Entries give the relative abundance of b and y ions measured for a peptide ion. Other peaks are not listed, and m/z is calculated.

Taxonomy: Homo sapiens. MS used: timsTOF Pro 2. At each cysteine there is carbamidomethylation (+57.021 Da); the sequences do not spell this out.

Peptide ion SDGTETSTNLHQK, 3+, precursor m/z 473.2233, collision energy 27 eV
(203.0663 0.321) b(2),
(260.0877 0.617) b(3),
(275.1714 0.161) y(2),
(370.7061 0.358) y(6)^2,
(412.2303 0.173) y(3),
(414.2221 0.407) y(7)^2,
(464.7460 0.963) y(8)^2,
(525.3143 0.531) y(4),
(579.7911 0.593) y(10)^2,
(608.3018 0.642) y(11)^2,
(639.3573 0.852) y(5),
(665.8153 0.481) y(12)^2,
(678.2577 0.123) b(7),
(740.4050 0.617) y(6),
(827.4370 0.654) y(7),
(928.4847 1.000) y(8),
(1057.5272 0.617) y(9)

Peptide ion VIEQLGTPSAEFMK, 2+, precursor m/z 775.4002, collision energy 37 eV
(213.1598 0.473) b(2),
(278.1533 0.400) y(2),
(342.2024 0.444) b(3),
(425.2217 0.346) y(3),
(470.2609 1.000) b(4),
(554.2643 0.307) y(4),
(583.3450 0.429) b(5),
(625.3014 0.185) y(5),
(640.3665 0.439) b(6),
(712.3334 0.249) y(6),
(741.4141 0.254) b(7),
(809.3862 0.956) y(7),
(838.4669 0.112) b(8),
(910.4339 0.327) y(8),
(967.4553 0.703) y(9),
(1080.5394 0.400) y(10),
(1208.5980 0.059) y(11),
(1337.6406 0.063) y(12)

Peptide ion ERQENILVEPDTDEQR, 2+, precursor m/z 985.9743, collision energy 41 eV
(303.1775 0.925) y(2),
(432.2201 1.000) y(3),
(763.3217 0.525) y(6),
(1088.4855 0.625) y(9),
(1111.5742 0.600) b(9)

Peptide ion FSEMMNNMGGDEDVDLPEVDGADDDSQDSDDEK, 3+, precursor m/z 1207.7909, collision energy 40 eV
(276.1554 0.243) y(2),
(364.1503 0.158) b(3),
(391.1823 0.463) y(3),
(495.1908 0.226) b(4),
(506.2093 0.305) y(4),
(593.2413 0.531) y(5),
(626.2313 0.141) b(5),
(670.2421 0.147) y(12)^2,
(698.7527 0.282) y(13)^2,
(708.2682 0.299) y(6),
(740.2742 0.169) b(6),
(756.2662 0.147) y(14)^2,
(805.8005 0.339) y(15)^2,
(836.3268 0.119) y(7),
(854.3171 0.311) b(7),
(918.8481 1.000) y(17)^2,
(923.3589 0.299) y(8),
(975.3901 0.508) y(18)^2,
(985.3576 0.164) b(8),
(1032.9037 0.554) y(19)^2,
(1038.3857 0.136) y(9),
(1082.4379 0.056) y(20)^2,
(1099.4005 0.220) b(10),
(1139.9513 0.316) y(21)^2,
(1153.4127 0.062) y(10),
(1204.4727 0.056) y(22)^2,
(1214.4275 0.056) b(11),
(1261.9861 0.130) y(23)^2,
(1268.4397 0.158) y(11),
(1319.0076 0.175) y(25)^2,
(1384.5278 0.147) y(26)^2,
(1396.4983 0.136) y(13),
(1511.5253 0.056) y(14)

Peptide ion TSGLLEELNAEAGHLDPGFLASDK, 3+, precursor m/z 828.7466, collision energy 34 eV
(246.1084 0.944) b(3),
(349.1718 0.653) y(3),
(359.1925 0.167) b(4),
(472.2766 0.556) b(5),
(533.2930 0.139) y(5),
(600.3064 1.000) y(11)^2,
(601.3192 0.319) b(6),
(730.3618 0.542) b(7),
(821.3970 0.792) y(16)^2,
(825.9021 0.736) b(16)^2,
(877.9390 0.333) y(17)^2,
(942.4603 0.681) y(18)^2,
(949.4625 0.653) y(9),
(1006.9816 0.875) y(19)^2,
(1063.5237 0.639) y(20)^2,
(1120.0657 0.542) y(21)^2

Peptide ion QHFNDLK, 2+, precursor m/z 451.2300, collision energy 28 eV
(260.1969 0.356) y(2),
(375.2238 1.000) y(3),
(413.1932 0.407) b(3),
(489.2667 0.373) y(4),
(636.3351 0.831) y(5),
(642.2631 0.796) b(5),
(755.3471 0.746) b(6),
(773.3940 0.458) y(6)

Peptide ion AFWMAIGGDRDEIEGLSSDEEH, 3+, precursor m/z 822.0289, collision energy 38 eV
(285.1194 0.424) y(2),
(405.1921 1.000) b(3),
(408.6721 0.677) y(7)^2,
(414.1619 0.444) y(3),
(529.1889 0.444) y(4),
(536.2326 0.869) b(4),
(558.2462 0.273) y(10)^2,
(607.2697 0.929) b(5),
(616.2209 0.394) y(5),
(675.3008 0.475) b(12)^2,
(703.2529 0.495) y(6),
(720.3538 0.748) b(6),
(731.8428 0.374) b(13)^2,
(758.3315 0.586) y(13)^2,
(777.3752 0.727) b(7),
(796.3641 0.626) b(14)^2,
(816.3370 0.303) y(7),
(824.8749 0.283) b(15)^2,
(844.3557 0.475) y(15)^2,
(872.8665 0.758) y(16)^2,
(873.3585 0.798) y(8),
(924.9329 0.252) b(17)^2,
(929.4085 0.838) y(17)^2,
(949.4236 0.273) b(9),
(964.9271 0.667) y(18)^2,
(1002.4011 0.121) y(9),
(1030.4473 0.222) y(19)^2,
(1115.4851 0.475) y(10),
(1123.4869 0.444) y(20)^2

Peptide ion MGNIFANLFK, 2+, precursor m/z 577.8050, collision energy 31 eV
(294.1812 0.108) y(2),
(303.1122 0.375) b(3),
(407.2653 0.178) y(3),
(416.1962 0.104) b(4),
(521.3082 0.297) y(4),
(563.2646 0.082) b(5),
(592.3453 0.364) y(5),
(739.4138 1.000) y(6),
(852.4978 0.115) y(7),
(861.4287 0.037) b(8),
(966.5407 0.112) y(8),
(1023.5622 0.178) y(9)

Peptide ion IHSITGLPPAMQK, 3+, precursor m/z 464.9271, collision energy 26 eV
(251.1503 0.457) b(2),
(275.1714 0.543) y(2),
(336.1809 0.839) y(6)^2,
(338.1823 0.506) b(3),
(406.2119 0.284) y(3),
(421.2336 0.432) y(8)^2,
(477.2490 0.296) y(4),
(552.3140 0.271) b(5),
(574.3018 0.667) y(5),
(609.3355 0.704) b(6),
(671.3545 0.617) y(6),
(722.4196 1.000) b(7)

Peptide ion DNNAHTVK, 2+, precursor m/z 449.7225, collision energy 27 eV
(230.0771 1.000) b(2),
(344.1201 0.206) b(3),
(347.2289 0.533) y(3),
(415.1572 0.243) b(4),
(484.2878 0.355) y(4),
(552.2161 0.206) b(5),
(555.3250 0.505) y(5),
(653.2638 0.467) b(6),
(669.3679 0.271) y(6),
(783.4108 0.243) y(7)

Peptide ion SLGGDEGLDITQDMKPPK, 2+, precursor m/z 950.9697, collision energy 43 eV
(341.2183 1.000) y(3),
(430.1932 0.569) b(5),
(469.3133 0.338) y(4),
(600.3538 0.446) y(5),
(616.2573 0.892) b(7),
(729.3414 0.631) b(8),
(844.3683 0.523) b(9),
(944.4870 0.584) y(8),
(1058.5000 0.385) b(11),
(1172.5980 0.154) y(10),
(1342.7035 0.369) y(12)